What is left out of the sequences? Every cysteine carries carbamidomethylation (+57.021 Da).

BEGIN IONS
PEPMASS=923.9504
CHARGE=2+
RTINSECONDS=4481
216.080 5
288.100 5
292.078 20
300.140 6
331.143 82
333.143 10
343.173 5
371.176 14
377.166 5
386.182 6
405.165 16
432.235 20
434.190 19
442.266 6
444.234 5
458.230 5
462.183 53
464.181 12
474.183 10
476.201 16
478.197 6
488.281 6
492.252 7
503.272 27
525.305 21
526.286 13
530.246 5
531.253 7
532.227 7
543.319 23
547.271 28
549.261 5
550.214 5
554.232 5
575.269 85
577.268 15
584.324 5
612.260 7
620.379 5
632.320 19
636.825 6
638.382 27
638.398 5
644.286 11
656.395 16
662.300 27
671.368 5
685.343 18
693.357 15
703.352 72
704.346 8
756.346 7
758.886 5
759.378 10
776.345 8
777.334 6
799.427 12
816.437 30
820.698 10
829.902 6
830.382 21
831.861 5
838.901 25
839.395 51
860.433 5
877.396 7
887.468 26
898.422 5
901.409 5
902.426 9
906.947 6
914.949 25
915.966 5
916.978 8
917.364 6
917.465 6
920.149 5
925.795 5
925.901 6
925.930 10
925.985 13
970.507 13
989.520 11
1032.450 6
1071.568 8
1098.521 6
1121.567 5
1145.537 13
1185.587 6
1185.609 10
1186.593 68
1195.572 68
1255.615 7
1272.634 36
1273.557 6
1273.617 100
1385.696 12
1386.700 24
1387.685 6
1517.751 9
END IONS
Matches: {"AVCMLSNTT[Dehydrated]AIAEAWAR": 0.45, "AVCMISNTT[Dehydrated]AIAEAWAR": 0.45}
Neutral mass: 1845.886 Da
Peaks accounted for under the best match: 292.078 = internal-CM, 331.143 = b3, 405.165 = internal-CML, 432.235 = y3, 434.190 = a4, 444.234 = y8^2, 462.183 = b4, 503.272 = y4, 547.271 = a5, 575.269 = b5, 632.320 = y5, 636.825 = y12^2, 644.286 = b6-H2O, 662.300 = b6, 685.343 = y6-H2O, 693.357 = y13^2, 703.352 = y6, 758.886 = y14^2, 776.345 = b7, 816.437 = y7, 829.902 = y15-H2O^2, 830.382 = y15-NH3^2, 838.901 = y15^2, 877.396 = b8, 887.468 = y8, 914.949 = precursor-H2O^2, 970.507 = y9, 1071.568 = y10, 1185.609 = y11, 1255.615 = y12-NH3, 1272.634 = y12, 1385.696 = y13

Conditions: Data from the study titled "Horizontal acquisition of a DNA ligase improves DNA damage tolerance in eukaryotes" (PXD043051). The sample was obtained from Adineta vaga. Experimental condition: material: whole animal soluble protein extract. The digestion used trypsin. The experiment used timsTOF Pro as its mass spectrometer.